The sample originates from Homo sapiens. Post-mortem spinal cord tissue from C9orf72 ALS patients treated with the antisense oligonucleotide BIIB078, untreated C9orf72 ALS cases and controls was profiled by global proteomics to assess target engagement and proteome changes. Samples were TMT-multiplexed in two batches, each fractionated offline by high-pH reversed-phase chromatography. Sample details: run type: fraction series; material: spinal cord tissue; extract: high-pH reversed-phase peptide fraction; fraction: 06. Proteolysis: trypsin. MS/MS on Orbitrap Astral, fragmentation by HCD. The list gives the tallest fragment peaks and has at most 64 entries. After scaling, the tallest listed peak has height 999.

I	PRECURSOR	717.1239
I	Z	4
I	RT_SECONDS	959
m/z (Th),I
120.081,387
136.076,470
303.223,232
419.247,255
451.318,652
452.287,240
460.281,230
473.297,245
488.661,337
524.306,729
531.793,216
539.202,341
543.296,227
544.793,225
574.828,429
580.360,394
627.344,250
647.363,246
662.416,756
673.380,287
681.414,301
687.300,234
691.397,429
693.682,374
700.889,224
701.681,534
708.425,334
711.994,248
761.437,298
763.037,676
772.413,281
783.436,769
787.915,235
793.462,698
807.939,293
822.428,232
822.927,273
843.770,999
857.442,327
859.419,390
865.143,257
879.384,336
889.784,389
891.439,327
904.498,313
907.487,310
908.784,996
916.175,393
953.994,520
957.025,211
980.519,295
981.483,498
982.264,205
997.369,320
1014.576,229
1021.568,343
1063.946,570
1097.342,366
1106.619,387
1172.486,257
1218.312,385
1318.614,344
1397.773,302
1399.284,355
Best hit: (+304.21)-FPLMLDMYELC(+57.02)TPELQEK(+304.21) (confident)
Monoisotopic mass: 2864.4659 Da
Error: +0.2 ppm
Explained intensity: 26%
Bonds covered: 10 of 17
Protein: Ubiquitin carboxyl-terminal hydrolase 14 (USP14, P54578)
Position in protein: 349-366
Species: Homo sapiens
Observed mass: 2864.466 Da
Ion assignments: 662.416 = b3+, 524.306 = y6++, 793.462 = b4+, 451.318 = y1+, 136.076 = Y immonium, 574.828 = y7++, 691.397 = y3-NH3+, 580.360 = y2+, 120.081 = F immonium, 1021.568 = b6+, 708.425 = y3+, 857.442 = y11++, 452.287 = b1+